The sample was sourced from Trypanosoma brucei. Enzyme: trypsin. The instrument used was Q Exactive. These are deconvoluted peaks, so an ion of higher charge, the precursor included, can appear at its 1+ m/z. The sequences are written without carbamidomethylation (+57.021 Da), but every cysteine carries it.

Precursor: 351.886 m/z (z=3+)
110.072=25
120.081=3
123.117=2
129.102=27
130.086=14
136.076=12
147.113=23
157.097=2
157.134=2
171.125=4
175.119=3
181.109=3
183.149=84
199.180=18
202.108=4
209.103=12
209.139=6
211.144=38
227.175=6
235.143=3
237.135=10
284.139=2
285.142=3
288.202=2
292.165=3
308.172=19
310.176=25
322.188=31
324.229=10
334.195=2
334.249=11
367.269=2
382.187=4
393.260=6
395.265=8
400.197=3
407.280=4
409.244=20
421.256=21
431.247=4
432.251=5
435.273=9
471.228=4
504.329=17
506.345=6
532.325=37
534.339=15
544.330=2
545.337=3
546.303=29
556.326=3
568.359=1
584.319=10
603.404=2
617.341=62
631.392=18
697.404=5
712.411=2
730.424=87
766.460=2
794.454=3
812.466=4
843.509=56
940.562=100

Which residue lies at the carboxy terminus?
Lysine, i.e. K.

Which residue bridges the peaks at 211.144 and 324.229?
Gap 113.085: leucine or isoleucine (L/I), residue mass 113.084.

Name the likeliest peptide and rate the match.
{"LPLLAHVYK": 0.99}

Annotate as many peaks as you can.
immonium H = 110.072, y1-H2O = 129.102, y1-NH3 = 130.086, immonium Y = 136.076, y1 = 147.113, int(AH-CO) = 181.109, a2 = 183.149, int(LL-CO) = 199.180, int(AH) = 209.103, int(HV-CO) = 209.139, b2 = 211.144, int(LL) = 227.175, int(HV) = 237.135, y2-H2O = 292.165, int(AHV) = 308.172, y2 = 310.176, int(LAH) = 322.188, b3 = 324.229, int(PLLA) = 395.265, int(HVY) = 400.197, y3 = 409.244, int(LAHV) = 421.256, int(LLAH) = 435.273, int(PLLAH) = 532.325, y4 = 546.303, y5 = 617.341, int(PLLAHV) = 631.392, y6 = 730.424, y7 = 843.509, y8 = 940.562